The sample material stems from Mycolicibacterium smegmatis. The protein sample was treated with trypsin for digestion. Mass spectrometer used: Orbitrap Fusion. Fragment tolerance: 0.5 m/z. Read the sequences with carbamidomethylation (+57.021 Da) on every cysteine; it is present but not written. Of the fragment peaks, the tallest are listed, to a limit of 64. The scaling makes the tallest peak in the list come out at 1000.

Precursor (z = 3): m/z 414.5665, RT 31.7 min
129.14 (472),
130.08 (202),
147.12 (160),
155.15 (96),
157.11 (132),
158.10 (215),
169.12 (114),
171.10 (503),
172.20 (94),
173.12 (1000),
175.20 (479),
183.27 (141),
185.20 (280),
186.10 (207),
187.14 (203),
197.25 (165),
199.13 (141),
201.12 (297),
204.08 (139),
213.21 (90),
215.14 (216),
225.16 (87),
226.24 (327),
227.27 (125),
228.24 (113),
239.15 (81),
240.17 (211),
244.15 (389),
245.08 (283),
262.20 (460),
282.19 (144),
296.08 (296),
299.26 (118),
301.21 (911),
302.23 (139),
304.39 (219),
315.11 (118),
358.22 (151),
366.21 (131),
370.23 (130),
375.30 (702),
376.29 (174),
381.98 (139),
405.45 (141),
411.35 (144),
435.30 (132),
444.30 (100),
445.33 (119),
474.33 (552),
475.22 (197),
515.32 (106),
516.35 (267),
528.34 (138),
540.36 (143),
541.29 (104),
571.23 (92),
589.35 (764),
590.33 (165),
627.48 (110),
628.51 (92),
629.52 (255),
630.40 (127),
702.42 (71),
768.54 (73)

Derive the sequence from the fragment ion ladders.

Precursor: m/z 414.5665; charge: 3+; neutral mass: 1240.678 Da.

From the C-terminus, the y series, with water plus one proton (19.018) as its origin:
y1 175.20: +156.18 = R
y2 262.20: +87.00 = S
y3 375.30: +113.10 = L/I
y4 474.33: +99.03 = V
y5 589.35: +115.02 = D
y6 702.42: +113.07 = L/I
From the end of the y ladder to the whole peptide (MH+): 539.26 = residues left unassigned

Reading from the N-terminal end, the b series starts at a proton (1.007):
b2 226.24: +225.23 = a gap that could be K/Q + P
b4 411.35: +185.11 = a gap that could be A + N, or G + K/Q
b5 540.36: +129.01 = E
b7 768.54: +228.18 = a gap that could be D + L/I, or E + V, or M + P, or N + N

The steps fix {225.23}{185.11}ELDVLSR, where a mass stands for residues that they leave open. L is written for L/I.

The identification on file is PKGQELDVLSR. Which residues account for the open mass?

225.23: PK, 225.148 by calculation
185.11: GQ, 185.080 by calculation
Calculated mass 1240.678 Da; observed 1240.678 Da.

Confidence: 99%
Peak assignments: 175.20 (y1), 262.20 (y2), 375.30 (y3), 474.33 (y4), 589.35 (y5), 702.42 (y6), 226.24 (b2), 411.35 (b4), 540.36 (b5), 768.54 (b7), 157.11 (y1-H2O), 158.10 (y1-NH3), 244.15 (y2-H2O), 358.22 (y3-NH3), 376.29 (y3 isotope), 475.22 (y4 isotope), 590.33 (y5 isotope)